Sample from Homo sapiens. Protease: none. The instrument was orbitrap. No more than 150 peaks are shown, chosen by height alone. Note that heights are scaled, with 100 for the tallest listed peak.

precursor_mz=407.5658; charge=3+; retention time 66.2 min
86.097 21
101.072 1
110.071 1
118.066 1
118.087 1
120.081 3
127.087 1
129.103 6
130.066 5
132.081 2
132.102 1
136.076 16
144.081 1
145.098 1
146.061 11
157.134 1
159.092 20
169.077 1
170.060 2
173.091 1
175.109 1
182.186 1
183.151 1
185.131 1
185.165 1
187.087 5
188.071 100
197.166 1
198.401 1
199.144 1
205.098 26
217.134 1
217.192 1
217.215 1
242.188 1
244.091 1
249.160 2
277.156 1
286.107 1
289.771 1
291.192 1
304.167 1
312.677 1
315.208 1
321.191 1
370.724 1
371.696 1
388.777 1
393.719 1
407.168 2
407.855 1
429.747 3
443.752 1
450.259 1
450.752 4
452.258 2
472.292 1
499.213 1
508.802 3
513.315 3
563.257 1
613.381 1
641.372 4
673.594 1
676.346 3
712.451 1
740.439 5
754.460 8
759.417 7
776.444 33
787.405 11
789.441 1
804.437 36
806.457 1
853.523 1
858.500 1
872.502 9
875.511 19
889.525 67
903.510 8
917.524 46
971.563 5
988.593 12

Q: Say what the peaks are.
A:
205.098 y1+
304.167 y2+
242.188 b2+
513.315 b4+
641.372 b5+
321.191 b5++
804.437 b6+
917.524 b7+
508.802 b8++
187.087 y1-H2O+
312.677 b5-NH3++
787.405 b6-NH3+
393.719 b6-H2O++
450.259 b7-H2O++
450.752 b7-NH3++
613.381 a5+
776.444 a6+
889.525 a7+
563.257 int RDQY
86.097 imm L/I
101.072 imm Q
136.076 imm Y
159.092 imm W

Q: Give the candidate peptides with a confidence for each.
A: KIRDQYLVW [0.99]

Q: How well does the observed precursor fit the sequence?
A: Error in ppm: +3.5 (calculated m/z 407.5644).

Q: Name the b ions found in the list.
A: b2, b4, b5, b6, b7 and b8.

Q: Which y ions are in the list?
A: y1 and y2.